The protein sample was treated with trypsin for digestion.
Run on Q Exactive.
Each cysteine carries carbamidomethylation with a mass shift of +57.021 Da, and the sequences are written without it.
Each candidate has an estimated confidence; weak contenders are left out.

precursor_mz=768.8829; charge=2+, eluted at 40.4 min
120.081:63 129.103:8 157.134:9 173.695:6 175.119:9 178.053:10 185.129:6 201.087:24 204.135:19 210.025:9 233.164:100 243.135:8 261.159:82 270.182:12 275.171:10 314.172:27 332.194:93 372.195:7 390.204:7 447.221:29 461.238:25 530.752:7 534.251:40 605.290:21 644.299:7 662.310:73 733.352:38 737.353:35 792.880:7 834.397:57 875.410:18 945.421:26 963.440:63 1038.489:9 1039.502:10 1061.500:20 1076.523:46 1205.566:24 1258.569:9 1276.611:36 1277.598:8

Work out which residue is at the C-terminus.
Lysine (K)

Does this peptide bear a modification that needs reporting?
Yes - deamidation on N12.

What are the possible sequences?
FLAELETAGASN[Deamidated]GAGK (prob. 95%)

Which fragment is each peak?
204.135 -> y2 | 275.171 -> y3 | 447.221 -> y5 | 534.251 -> y6 | 605.290 -> y7 | 662.310 -> y8 | 733.352 -> y9 | 834.397 -> y10 | 963.440 -> y11 | 1076.523 -> y12 | 1276.611 -> y14 | 261.159 -> b2 | 332.194 -> b3 | 461.238 -> b4 | 1205.566 -> b12 | 129.103 -> y1-H2O | 644.299 -> y8-H2O | 945.421 -> y11-H2O | 233.164 -> a2 | 157.134 -> int(LA-CO) | 185.129 -> int(LA) | 201.087 -> int(AE) | 243.135 -> int(EL) | 314.172 -> int(LAE) | 120.081 -> F immonium

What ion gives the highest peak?
The ion at m/z 233.164 is a2, corresponding to the first 2 residues (FL), charge 1+, minus CO.

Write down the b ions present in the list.
b2, b3, b4 and b12.

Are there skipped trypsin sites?
Zero.

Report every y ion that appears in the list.
y2, y3, y5, y6, y7, y8, y9, y10, y11, y12 and y14.